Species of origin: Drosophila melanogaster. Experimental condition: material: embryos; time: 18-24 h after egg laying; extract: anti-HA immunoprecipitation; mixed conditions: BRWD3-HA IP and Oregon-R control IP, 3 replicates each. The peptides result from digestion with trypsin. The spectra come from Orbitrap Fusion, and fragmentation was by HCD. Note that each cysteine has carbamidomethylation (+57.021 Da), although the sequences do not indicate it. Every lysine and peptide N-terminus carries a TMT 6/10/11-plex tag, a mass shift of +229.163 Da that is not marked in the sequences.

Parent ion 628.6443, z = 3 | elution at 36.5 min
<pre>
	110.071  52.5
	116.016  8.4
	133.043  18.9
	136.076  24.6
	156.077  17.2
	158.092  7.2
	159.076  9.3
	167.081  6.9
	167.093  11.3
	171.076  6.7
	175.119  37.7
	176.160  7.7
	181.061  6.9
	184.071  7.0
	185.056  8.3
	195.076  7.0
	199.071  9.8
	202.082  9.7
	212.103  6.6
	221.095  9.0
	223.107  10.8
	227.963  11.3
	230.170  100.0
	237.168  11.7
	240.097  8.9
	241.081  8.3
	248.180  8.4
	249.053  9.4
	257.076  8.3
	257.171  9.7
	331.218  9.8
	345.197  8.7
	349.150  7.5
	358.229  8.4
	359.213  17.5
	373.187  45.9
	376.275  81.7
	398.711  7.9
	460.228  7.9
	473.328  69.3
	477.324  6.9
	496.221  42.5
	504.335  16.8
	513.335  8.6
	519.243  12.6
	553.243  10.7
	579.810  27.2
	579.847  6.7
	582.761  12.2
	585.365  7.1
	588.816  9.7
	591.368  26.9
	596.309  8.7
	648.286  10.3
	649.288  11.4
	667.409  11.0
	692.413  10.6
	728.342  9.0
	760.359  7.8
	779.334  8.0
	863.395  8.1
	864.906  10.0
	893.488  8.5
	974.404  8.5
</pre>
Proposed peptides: {"DREDMDNSTSQK": "very high"}
Molecular formula: C69[13C]8H128N20[15N]2O30S
Error: +0.8 ppm
Cleavages seen: 8 of 11
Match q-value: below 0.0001
Measured neutral mass: 1882.911 Da
Fragment annotation:
<pre>
	110.071  52.5 ?
	116.016  8.4 ?
	133.043  18.9 ?
	136.076  24.6 ?
	156.077  17.2 ?
	158.092  7.2 ?
	159.076  9.3 ?
	167.081  6.9 ?
	167.093  11.3 ?
	171.076  6.7 ?
	175.119  37.7 ?
	176.160  7.7 ?
	181.061  6.9 ?
	184.071  7.0 ?
	185.056  8.3 ?
	195.076  7.0 ?
	199.071  9.8 ?
	202.082  9.7 ?
	212.103  6.6 ?
	221.095  9.0 ?
	223.107  10.8 ?
	227.963  11.3 ?
	230.170  100.0 whole tag
	237.168  11.7 ?
	240.097  8.9 ?
	241.081  8.3 ?
	248.180  8.4 ?
	249.053  9.4 ?
	257.076  8.3 ?
	257.171  9.7 ?
	331.218  9.8 ?
	345.197  8.7 b1
	349.150  7.5 ?
	358.229  8.4 ?
	359.213  17.5 ?
	373.187  45.9 b4²⁺
	376.275  81.7 y1
	398.711  7.9 ?
	460.228  7.9 ?
	473.328  69.3 ?
	477.324  6.9 ?
	496.221  42.5 b6²⁺
	504.335  16.8 y2
	513.335  8.6 ?
	519.243  12.6 ?
	553.243  10.7 b7²⁺
	579.810  27.2 ?
	579.847  6.7 ?
	582.761  12.2 ?
	585.365  7.1 ?
	588.816  9.7 ?
	591.368  26.9 y3
	596.309  8.7 ?
	648.286  10.3 ?
	649.288  11.4 ?
	667.409  11.0 ?
	692.413  10.6 y4
	728.342  9.0 b4-NH3
	760.359  7.8 ?
	779.334  8.0 ?
	863.395  8.1 ?
	864.906  10.0 ?
	893.488  8.5 y6
	974.404  8.5 b6-NH3
</pre>